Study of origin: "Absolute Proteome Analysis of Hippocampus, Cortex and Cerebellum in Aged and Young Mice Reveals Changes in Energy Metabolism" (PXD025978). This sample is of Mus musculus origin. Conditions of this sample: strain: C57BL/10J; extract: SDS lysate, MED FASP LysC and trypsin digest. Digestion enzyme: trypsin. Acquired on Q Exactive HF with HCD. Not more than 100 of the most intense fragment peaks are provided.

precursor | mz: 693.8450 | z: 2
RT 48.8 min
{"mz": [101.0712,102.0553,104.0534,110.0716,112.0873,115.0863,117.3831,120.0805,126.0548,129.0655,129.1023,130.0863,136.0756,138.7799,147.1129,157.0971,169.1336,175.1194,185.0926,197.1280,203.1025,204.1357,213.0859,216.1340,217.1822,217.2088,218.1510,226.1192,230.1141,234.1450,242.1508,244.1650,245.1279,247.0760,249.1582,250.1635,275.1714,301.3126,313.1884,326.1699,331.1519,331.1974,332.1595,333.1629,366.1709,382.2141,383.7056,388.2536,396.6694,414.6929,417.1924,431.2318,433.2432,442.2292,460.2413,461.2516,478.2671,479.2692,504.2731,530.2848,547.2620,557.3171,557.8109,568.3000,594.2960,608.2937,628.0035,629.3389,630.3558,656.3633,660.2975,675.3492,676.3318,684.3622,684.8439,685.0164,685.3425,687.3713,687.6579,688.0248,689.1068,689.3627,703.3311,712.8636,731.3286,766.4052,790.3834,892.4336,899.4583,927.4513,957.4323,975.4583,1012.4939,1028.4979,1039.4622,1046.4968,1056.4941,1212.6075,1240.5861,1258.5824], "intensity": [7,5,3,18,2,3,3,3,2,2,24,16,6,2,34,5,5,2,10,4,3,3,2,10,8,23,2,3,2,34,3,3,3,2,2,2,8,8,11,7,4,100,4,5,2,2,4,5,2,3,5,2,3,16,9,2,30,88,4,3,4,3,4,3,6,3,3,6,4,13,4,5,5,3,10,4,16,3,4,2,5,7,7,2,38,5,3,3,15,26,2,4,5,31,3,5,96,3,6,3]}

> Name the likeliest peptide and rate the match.
#1 RMEWGAPVEPSK (high, 99%)

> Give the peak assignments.
| m/z | ion |
|---|---|
| 147.11 | y1 +K |
| 234.15 | y2 +S |
| 331.20 | y3 +P |
| 460.24 | y4 +E |
| 656.36 | y6 +PV |
| 417.19 | b3 +RME |
| 660.30 | b5 +WG |
| 731.33 | b6 +A |
| 366.17 | b6^2 |
| 414.69 | b7^2 +P |
| 927.45 | b8 +V |
| 1056.49 | b9 +E |
| 1240.59 | b11 +PS |
| 129.10 | y1-H2O |
| 130.09 | y1-NH3 |
| 216.13 | y2-H2O |
| 313.19 | y3-H2O |
| 442.23 | y4-H2O |
| 766.41 | y8-H2O |
| 383.71 | y8-H2O^2 |
| 1039.46 | b9-NH3 |
| 703.33 | a6 |
| 899.46 | a8 |
| 1028.50 | a9 |
| 684.84 | prec-H2O^2 |
| 101.07 | internal-GA-CO |
| 129.07 | internal-GA |
| 157.10 | internal-PS-CO |
| 169.13 | internal-PV-CO |
| 185.09 | internal-PS |
| 197.13 | internal-PV |
| 226.12 | internal-GAP |
| 326.17 | internal-PVE |
| 102.06 | imm E |
| 104.05 | imm M |
| 112.09 | imm R-NH3 |
| 685.34 | prec-H2O^2 13C |

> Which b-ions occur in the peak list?
b3, b5, b6, b7, b8, b9 and b11.

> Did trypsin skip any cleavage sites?
1: after R1.

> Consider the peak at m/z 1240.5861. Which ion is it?
It is b11 at m/z 1240.5861: the first 11 residues (RMEWGAPVEPS), charge 1+.